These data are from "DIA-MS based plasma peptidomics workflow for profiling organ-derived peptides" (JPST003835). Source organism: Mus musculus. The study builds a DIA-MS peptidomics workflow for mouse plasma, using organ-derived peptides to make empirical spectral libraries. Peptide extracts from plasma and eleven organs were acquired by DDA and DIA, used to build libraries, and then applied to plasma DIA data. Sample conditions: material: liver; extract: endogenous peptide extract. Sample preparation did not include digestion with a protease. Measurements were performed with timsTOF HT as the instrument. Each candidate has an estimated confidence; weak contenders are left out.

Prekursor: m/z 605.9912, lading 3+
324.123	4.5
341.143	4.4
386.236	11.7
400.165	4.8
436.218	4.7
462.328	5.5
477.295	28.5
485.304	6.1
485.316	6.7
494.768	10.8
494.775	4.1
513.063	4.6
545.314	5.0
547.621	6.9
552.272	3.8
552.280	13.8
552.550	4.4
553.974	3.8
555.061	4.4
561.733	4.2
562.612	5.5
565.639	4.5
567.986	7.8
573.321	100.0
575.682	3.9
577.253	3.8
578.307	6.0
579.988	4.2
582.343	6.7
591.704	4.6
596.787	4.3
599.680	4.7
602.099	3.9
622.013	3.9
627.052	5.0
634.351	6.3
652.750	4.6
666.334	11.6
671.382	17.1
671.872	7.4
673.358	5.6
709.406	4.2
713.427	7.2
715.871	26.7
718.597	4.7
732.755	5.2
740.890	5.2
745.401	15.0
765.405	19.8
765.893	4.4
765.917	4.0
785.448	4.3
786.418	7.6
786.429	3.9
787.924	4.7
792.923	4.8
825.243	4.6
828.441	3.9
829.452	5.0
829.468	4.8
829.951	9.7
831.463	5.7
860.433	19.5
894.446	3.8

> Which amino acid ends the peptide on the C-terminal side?
Arginine, symbol R.

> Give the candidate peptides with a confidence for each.
GTKVVLDDKDYFLFR
Confidence: almost certain, 99%

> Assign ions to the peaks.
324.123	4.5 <?>
341.143	4.4 <?>
386.236	11.7 <b4>
400.165	4.8 <?>
436.218	4.7 <?>
462.328	5.5 <?>
477.295	28.5 <?>
485.304	6.1 <b5>
485.316	6.7 <?>
494.768	10.8 <y7++>
494.775	4.1 <?>
513.063	4.6 <?>
545.314	5.0 <?>
547.621	6.9 <?>
552.272	3.8 <?>
552.280	13.8 <y8++>
552.550	4.4 <?>
553.974	3.8 <?>
555.061	4.4 <?>
561.733	4.2 <?>
562.612	5.5 <?>
565.639	4.5 <?>
567.986	7.8 <?>
573.321	100.0 <?>
575.682	3.9 <?>
577.253	3.8 <?>
578.307	6.0 <?>
579.988	4.2 <?>
582.343	6.7 <y4>
591.704	4.6 <?>
596.787	4.3 <?>
599.680	4.7 <?>
602.099	3.9 <?>
622.013	3.9 <?>
627.052	5.0 <?>
634.351	6.3 <?>
652.750	4.6 <?>
666.334	11.6 <y10++>
671.382	17.1 <?>
671.872	7.4 <?>
673.358	5.6 <?>
709.406	4.2 <?>
713.427	7.2 <b7>
715.871	26.7 <y11++>
718.597	4.7 <?>
732.755	5.2 <?>
740.890	5.2 <?>
745.401	15.0 <y5>
765.405	19.8 <y12++>
765.893	4.4 <?>
765.917	4.0 <?>
785.448	4.3 <?>
786.418	7.6 <?>
786.429	3.9 <?>
787.924	4.7 <?>
792.923	4.8 <?>
825.243	4.6 <?>
828.441	3.9 <b8>
829.452	5.0 <y13++>
829.468	4.8 <?>
829.951	9.7 <y13++ M+1>
831.463	5.7 <?>
860.433	19.5 <y6>
894.446	3.8 <?>

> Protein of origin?
10 kDa heat shock protein, mitochondrial (Hspe1, Q64433), residues 78 to 92 (not unique: other genes encoding it, 1).

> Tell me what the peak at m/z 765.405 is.
For m/z 765.405, the assignment is y12++: the last 12 residues (VVLDDKDYFLFR), charge 2+.